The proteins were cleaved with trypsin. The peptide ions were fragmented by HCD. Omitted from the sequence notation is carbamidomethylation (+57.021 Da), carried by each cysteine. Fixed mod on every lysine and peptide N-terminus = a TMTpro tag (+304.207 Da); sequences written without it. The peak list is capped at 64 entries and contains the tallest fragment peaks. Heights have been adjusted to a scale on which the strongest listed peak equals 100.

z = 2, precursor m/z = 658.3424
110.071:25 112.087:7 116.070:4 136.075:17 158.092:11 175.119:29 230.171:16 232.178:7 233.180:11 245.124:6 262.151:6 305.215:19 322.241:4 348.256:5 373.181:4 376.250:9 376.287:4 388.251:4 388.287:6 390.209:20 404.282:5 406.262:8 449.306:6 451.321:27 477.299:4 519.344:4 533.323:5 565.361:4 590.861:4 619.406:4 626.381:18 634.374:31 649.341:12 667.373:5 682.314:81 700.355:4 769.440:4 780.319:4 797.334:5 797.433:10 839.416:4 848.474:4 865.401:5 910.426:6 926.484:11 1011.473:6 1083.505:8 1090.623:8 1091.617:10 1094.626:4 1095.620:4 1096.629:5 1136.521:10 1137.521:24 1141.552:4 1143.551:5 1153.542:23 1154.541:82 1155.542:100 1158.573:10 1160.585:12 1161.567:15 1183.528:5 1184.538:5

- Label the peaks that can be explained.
  y1 +R 175.119
y2 +S 262.151
y3 +Q 390.209
y5 +YE 682.314
y6 +D 797.334
y7 +L 910.426
b1 +T 406.262
b2 +L 519.344
b3 +D 634.374
b4 +Y 797.433
b5 +E 926.484
y1-NH3 158.092
y2-NH3 245.124
y3-NH3 373.181
y6-NH3 780.319
a4 769.440
p-H2O++ 649.341
imm R-NH3 112.087
imm Y 136.075
tag ion 305.215

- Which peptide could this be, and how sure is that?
  TLDYEQSR
Assignment confidence: almost certain, 99%
Not ruled out: -

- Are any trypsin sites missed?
  None were missed.

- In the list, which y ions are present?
  y1, y2, y3, y5, y6 and y7.

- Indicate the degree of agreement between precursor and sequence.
  Theory gives m/z 658.3443; the error is then -2.9 ppm.